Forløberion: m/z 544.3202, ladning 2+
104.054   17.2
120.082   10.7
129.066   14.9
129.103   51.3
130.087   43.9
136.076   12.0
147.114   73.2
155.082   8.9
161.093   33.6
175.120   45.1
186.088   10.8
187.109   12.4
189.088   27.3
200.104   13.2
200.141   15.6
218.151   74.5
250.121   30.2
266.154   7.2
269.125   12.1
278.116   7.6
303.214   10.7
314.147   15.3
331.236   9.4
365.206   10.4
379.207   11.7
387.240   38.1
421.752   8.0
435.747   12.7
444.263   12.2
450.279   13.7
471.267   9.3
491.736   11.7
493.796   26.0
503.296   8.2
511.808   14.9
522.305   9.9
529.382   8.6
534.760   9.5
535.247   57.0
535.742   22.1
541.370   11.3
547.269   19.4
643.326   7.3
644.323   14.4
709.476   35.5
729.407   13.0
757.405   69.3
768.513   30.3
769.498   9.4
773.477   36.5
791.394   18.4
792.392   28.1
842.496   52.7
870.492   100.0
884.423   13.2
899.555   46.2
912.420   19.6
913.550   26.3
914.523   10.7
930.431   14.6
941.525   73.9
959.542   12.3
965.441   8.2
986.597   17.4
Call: TSMARPLIAK
Estimated probability: 0.99
Precursor mass error: +3.6 ppm | Bonds covered: 8 of 9 | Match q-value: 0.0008 | Neutral mass: 1086.626 Da
What each peak is: 104.054 is imm M, 129.103 is y1-H2O, 130.087 is y1-NH3, 147.114 is y1, 161.093 is a2, 189.088 is b2, 200.141 is y2-H2O, 218.151 is y2, 314.147 is b6-NH3^2+, 331.236 is y3, 379.207 is b7^2+, 435.747 is b8^2+, 450.279 is y8^2+, 471.267 is b9^2+, 493.796 is y9^2+, 541.370 is y5, 547.269 is b5, 644.323 is b6, 729.407 is a7, 757.405 is b7, 768.513 is y7, 842.496 is a8, 870.492 is b8, 899.555 is y8, 941.525 is b9, 986.597 is y9

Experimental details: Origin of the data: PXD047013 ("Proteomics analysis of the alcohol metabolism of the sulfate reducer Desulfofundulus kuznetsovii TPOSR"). Source organism: Desulfofundulus sp. TPOSR. Conditions of this sample: strain: TPOSR (DSM 110707); genome: GCF_011393055.1; material: cells; treatment: lactate (20 mM) as electron donor; time: mid-exponential phase. The proteins underwent trypsin digestion. The mass spectrometer used was Orbitrap Exploris 480, with HCD as the fragmentation method.